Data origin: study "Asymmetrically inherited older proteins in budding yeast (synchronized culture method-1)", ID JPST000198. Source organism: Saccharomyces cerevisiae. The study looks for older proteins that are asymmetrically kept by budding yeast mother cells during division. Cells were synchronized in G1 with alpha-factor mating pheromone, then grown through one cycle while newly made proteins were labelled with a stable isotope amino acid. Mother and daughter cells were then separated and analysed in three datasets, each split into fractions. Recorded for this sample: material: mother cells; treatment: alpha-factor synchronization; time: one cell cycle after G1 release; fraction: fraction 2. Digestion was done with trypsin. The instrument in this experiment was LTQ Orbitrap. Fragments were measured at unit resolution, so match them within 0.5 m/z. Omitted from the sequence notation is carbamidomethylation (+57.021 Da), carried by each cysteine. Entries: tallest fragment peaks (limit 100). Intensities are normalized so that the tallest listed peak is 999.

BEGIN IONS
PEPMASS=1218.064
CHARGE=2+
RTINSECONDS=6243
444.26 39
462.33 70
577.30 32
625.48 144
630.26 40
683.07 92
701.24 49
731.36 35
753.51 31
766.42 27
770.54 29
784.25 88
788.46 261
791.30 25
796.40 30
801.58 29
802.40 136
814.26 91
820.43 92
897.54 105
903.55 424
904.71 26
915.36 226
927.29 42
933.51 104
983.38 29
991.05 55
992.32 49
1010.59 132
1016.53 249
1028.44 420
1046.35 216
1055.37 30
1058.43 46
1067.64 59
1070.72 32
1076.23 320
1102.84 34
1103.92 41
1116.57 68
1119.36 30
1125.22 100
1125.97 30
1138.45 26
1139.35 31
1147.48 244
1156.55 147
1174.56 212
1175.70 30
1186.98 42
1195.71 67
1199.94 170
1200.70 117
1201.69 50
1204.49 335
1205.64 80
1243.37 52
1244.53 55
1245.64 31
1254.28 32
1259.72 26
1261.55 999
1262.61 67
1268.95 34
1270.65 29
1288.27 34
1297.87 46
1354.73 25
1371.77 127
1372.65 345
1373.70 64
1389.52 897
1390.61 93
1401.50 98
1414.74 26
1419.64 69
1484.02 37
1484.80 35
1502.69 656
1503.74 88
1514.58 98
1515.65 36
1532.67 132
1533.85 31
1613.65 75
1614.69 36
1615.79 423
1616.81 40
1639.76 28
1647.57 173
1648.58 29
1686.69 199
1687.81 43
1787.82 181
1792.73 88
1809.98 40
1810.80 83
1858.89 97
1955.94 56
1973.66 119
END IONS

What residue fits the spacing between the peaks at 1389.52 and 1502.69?
The gap equals 113.17 and corresponds to leucine or isoleucine (L/I), which has a residue mass of 113.08.

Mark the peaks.
577.30 b5+; 625.48 y5+; 630.26 b6-H2O+; 731.36 b7-H2O+; 788.46 y6+; 802.40 b8-H2O+; 820.43 b8+; 903.55 y7+; 904.71 y7+ iso1; 915.36 b9-H2O+; 933.51 b9+; 1016.53 y8+; 1028.44 b10-H2O+; 1046.35 b10+; 1067.64 y19++; 1147.48 y9+; 1156.55 b11-H2O+; 1174.56 b11+; 1175.70 b11+ iso1; 1204.49 y10+; 1205.64 y10+ iso1; 1244.53 y11-NH3+; 1245.64 y11-NH3+ iso1; 1261.55 y11+; 1262.61 y11+ iso1; 1270.65 b13-H2O+; 1372.65 y12-NH3+; 1373.70 y12-NH3+ iso1; 1389.52 y12+; 1390.61 y12+ iso1; 1401.50 b14-H2O+; 1419.64 b14+; 1502.69 y13+; 1503.74 y13+ iso1; 1514.58 b15-H2O+; 1532.67 b15+; 1533.85 b15+ iso1; 1615.79 y14+; 1616.81 y14+ iso1; 1647.57 b16+; 1648.58 b16+ iso1; 1686.69 y15+; 1687.81 y15+ iso1; 1787.82 y16+; 1792.73 b17-H2O+; 1810.80 b17+; 1858.89 y17+; 1973.66 b18+ or y18+

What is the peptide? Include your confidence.
TSICDATALIQGGMLDYYEGTR 0.99

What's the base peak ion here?
m/z 1261.55, ion y11+, the last 11 residues (GGMLDYYEGTR), charge 1+.